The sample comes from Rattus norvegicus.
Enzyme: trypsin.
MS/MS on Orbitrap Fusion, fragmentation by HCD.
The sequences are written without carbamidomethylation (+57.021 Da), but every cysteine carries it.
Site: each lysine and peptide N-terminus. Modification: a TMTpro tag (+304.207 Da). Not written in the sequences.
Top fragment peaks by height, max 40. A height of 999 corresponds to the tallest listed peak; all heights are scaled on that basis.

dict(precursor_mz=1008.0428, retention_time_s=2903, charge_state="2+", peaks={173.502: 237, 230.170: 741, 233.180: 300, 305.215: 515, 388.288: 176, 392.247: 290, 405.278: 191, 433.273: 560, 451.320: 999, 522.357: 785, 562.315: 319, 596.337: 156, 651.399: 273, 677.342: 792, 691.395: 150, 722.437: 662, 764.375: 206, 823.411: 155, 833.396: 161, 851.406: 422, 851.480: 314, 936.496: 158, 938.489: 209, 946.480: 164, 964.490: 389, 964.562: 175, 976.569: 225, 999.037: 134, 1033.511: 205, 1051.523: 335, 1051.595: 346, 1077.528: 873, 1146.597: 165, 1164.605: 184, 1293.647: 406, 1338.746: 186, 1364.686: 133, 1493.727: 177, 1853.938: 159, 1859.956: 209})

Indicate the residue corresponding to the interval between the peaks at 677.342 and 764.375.
The separation is 87.033, consistent with serine (S) at residue mass 87.032.

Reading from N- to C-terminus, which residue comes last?
Lysine [K].

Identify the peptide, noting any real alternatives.
QEDSSLSLEAEAK [99%]

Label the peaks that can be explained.
305.22 -> intact tag, 405.28 -> a(1), 433.27 -> b(1), 451.32 -> y(1), 522.36 -> y(2), 562.32 -> b(2), 651.40 -> y(3), 677.34 -> b(3), 722.44 -> y(4), 764.38 -> b(4), 823.41 -> a(5), 833.40 -> b(5)-18, 851.41 -> b(5), 851.48 -> y(5), 936.50 -> a(6), 946.48 -> b(6)-18, 964.49 -> b(6), 964.56 -> y(6), 999.04 -> p-18^2, 1033.51 -> b(7)-18, 1051.52 -> b(7), 1051.60 -> y(7), 1146.60 -> b(8)-18, 1164.61 -> b(8), 1293.65 -> b(9), 1338.75 -> y(10), 1364.69 -> b(10), 1493.73 -> b(11)

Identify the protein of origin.
Upstream-binding protein 1 (Ubp1, A0A8I6GFC7), residues 137 to 149.